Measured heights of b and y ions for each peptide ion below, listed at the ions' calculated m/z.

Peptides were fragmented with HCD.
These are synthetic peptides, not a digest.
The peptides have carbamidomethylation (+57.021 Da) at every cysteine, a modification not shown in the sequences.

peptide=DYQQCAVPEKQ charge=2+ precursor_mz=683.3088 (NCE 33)
	mass: 147.076, RelativeIntensity: 7, assignment: y1
	mass: 275.171, RelativeIntensity: 36, assignment: y2
	mass: 279.098, RelativeIntensity: 10, assignment: b2
	mass: 404.214, RelativeIntensity: 5, assignment: y3
	mass: 407.156, RelativeIntensity: 10, assignment: b3
	mass: 501.267, RelativeIntensity: 100, assignment: y4
	mass: 535.215, RelativeIntensity: 5, assignment: b4
	mass: 600.335, RelativeIntensity: 7, assignment: y5
	mass: 671.372, RelativeIntensity: 3, assignment: y6
	mass: 695.245, RelativeIntensity: 4, assignment: b5
	mass: 766.282, RelativeIntensity: 4, assignment: b6
	mass: 831.403, RelativeIntensity: 5, assignment: y7
	mass: 865.351, RelativeIntensity: 2, assignment: b7
	mass: 959.461, RelativeIntensity: 3, assignment: y8
	mass: 1087.520, RelativeIntensity: 1, assignment: y9

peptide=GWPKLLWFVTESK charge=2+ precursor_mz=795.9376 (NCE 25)
	mass: 147.113, RelativeIntensity: 2, assignment: y1
	mass: 234.145, RelativeIntensity: 8, assignment: y2
	mass: 244.108, RelativeIntensity: 9, assignment: b2
	mass: 363.187, RelativeIntensity: 2, assignment: y3
	mass: 464.235, RelativeIntensity: 6, assignment: y4
	mass: 563.304, RelativeIntensity: 3, assignment: y5
	mass: 582.340, RelativeIntensity: 6, assignment: b5
	mass: 674.387, RelativeIntensity: 100, assignment: y11^2
	mass: 695.424, RelativeIntensity: 7, assignment: b6
	mass: 710.372, RelativeIntensity: 5, assignment: y6
	mass: 881.503, RelativeIntensity: 1, assignment: b7
	mass: 896.451, RelativeIntensity: 11, assignment: y7
	mass: 1009.535, RelativeIntensity: 11, assignment: y8
	mass: 1122.619, RelativeIntensity: 14, assignment: y9
	mass: 1127.640, RelativeIntensity: 2, assignment: b9
	mass: 1250.714, RelativeIntensity: 3, assignment: y10
	mass: 1347.767, RelativeIntensity: 10, assignment: y11

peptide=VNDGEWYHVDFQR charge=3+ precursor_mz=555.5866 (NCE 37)
	mass: 175.119, RelativeIntensity: 25, assignment: y1
	mass: 214.119, RelativeIntensity: 14, assignment: b2
	mass: 303.178, RelativeIntensity: 8, assignment: y2
	mass: 329.146, RelativeIntensity: 2, assignment: b3
	mass: 401.204, RelativeIntensity: 48, assignment: y6^2
	mass: 450.246, RelativeIntensity: 66, assignment: y3
	mass: 482.735, RelativeIntensity: 17, assignment: y7^2
	mass: 565.273, RelativeIntensity: 58, assignment: y4
	mass: 575.775, RelativeIntensity: 12, assignment: y8^2
	mass: 640.296, RelativeIntensity: 2, assignment: y9^2
	mass: 664.341, RelativeIntensity: 75, assignment: y5
	mass: 668.807, RelativeIntensity: 12, assignment: y10^2
	mass: 701.289, RelativeIntensity: 3, assignment: b6
	mass: 726.321, RelativeIntensity: 7, assignment: y11^2
	mass: 783.342, RelativeIntensity: 5, assignment: y12^2
	mass: 801.400, RelativeIntensity: 100, assignment: y6
	mass: 964.464, RelativeIntensity: 57, assignment: y7
	mass: 1150.543, RelativeIntensity: 17, assignment: y8
	mass: 1279.585, RelativeIntensity: 2, assignment: y9
	mass: 1336.607, RelativeIntensity: 2, assignment: y10

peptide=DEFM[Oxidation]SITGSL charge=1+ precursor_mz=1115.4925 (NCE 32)
	mass: 132.102, RelativeIntensity: 1, assignment: y1
	mass: 219.134, RelativeIntensity: 7, assignment: y2
	mass: 245.077, RelativeIntensity: 77, assignment: b2
	mass: 276.155, RelativeIntensity: 3, assignment: y3
	mass: 377.203, RelativeIntensity: 9, assignment: y4
	mass: 392.145, RelativeIntensity: 100, assignment: b3
	mass: 539.181, RelativeIntensity: 49, assignment: b4
	mass: 626.213, RelativeIntensity: 25, assignment: b5
	mass: 840.344, RelativeIntensity: 4, assignment: b7